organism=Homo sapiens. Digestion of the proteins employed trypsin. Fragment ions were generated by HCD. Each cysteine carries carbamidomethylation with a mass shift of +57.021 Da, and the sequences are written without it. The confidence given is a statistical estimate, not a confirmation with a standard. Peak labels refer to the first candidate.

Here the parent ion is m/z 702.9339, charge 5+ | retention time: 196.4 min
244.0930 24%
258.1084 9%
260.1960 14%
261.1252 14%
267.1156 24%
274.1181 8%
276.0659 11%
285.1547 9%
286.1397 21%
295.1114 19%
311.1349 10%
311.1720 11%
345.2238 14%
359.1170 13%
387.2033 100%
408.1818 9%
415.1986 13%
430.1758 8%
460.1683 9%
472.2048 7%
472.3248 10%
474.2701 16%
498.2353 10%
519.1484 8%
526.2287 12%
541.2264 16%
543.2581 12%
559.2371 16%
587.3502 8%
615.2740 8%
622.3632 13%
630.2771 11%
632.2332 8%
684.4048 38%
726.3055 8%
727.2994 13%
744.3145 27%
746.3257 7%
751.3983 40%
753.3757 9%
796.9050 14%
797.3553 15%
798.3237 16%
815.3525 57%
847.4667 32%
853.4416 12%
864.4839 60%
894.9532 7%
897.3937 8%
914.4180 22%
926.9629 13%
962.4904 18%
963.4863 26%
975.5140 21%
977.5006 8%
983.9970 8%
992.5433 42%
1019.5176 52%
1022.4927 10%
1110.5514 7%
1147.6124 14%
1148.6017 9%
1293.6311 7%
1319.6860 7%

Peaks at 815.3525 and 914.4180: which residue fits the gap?
Peak-to-peak difference 99.0655; matches valine (V), residue mass 99.0684.

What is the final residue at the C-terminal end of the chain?
Arginine, symbol R.

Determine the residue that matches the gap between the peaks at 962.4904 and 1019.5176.
The observed gap, 57.0272, agrees with the residue mass of glycine (G), 57.0215.

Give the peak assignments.
mz,ion
244.0930,int(DGA)
258.1084,b3
261.1252,int(IM(+15.99))
276.0659,int(DC)
285.1547,int(VAN)
286.1397,int(DVA)
345.2238,y3
359.1170,int(DGAD)
460.1683,b5
474.2701,y4
541.2264,b6-H2O
559.2371,b6
587.3502,y5
630.2771,b7
684.4048,y6
726.3055,b8-H2O
727.2994,b8-NH3
744.3145,b8
753.3757,y14++
796.9050,y15++
798.3237,b9-NH3
815.3525,b9
847.4667,y7
853.4416,y16++
897.3937,b10-NH3
914.4180,b10
926.9629,y17++
962.4904,y8
1019.5176,y9
1147.6124,y10
1319.6860,y12

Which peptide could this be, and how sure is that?
AEGSDVANAVLDGADCIM(+15.99)LSGETAKGDYPLEAVR (prob. 0.99)

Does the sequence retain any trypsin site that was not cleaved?
Cleavage did not occur after K25; the total is 1.

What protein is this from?
Pyruvate kinase PKM (PKM, P14618), residues 343 to 376.